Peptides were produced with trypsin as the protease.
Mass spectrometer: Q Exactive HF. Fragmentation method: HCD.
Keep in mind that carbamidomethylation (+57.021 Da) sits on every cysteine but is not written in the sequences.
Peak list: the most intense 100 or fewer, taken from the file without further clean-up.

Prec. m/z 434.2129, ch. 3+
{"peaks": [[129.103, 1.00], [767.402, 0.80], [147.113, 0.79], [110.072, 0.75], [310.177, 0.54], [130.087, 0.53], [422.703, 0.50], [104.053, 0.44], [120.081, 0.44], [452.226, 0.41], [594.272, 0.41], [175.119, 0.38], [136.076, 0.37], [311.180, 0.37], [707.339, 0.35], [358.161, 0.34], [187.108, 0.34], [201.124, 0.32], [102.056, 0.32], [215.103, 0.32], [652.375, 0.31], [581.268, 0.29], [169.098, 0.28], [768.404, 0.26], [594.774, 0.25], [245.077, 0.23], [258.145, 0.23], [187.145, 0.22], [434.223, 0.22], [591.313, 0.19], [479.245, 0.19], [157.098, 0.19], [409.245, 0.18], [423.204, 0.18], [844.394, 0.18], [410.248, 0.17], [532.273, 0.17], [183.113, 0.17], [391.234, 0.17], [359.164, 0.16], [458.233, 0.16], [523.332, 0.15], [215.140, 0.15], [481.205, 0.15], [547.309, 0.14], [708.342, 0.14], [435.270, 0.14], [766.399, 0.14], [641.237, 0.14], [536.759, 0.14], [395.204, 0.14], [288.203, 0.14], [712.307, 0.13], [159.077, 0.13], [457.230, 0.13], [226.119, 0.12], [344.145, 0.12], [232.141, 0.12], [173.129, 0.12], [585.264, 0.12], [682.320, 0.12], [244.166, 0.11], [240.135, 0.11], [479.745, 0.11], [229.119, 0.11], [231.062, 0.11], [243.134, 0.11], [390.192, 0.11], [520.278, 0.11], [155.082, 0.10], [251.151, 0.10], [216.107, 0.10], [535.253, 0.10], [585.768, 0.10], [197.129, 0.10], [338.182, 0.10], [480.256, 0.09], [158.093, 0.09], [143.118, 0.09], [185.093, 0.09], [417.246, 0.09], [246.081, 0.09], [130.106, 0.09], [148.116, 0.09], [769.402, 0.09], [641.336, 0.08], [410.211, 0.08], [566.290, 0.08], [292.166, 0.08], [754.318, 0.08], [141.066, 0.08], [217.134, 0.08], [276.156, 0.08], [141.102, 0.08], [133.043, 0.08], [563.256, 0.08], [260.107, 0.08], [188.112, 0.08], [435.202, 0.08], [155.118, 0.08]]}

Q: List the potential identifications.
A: LDDLHCIGTEK
How sure: confident, 99%

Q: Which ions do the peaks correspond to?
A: 147.113 y1; 276.156 y2; 547.309 y5; 707.339 y6; 844.394 y7; 422.703 y7^2; 479.245 y8^2; 536.759 y9^2; 594.272 y10^2; 229.119 b2; 344.145 b3; 457.230 b4; 754.318 b6; 129.103 y1-18; 130.087 y1-17; 258.145 y2-18; 585.264 y10-18^2; 201.124 a2; 481.205 internal-DDLH; 102.056 immonium E; 110.072 immonium H; 133.043 immonium C(cam); 130.106 y1-18 13C; 148.116 y1 13C; 423.204 y7^2 13C; 479.745 y8^2 13C; 585.768 y10-18^2 13C; 594.774 y10^2 13C; 708.342 y6 13C

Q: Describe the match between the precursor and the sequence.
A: From the calculated m/z, 434.2116, an error of +3.0 ppm follows.

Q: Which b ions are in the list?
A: b2, b3, b4 and b6.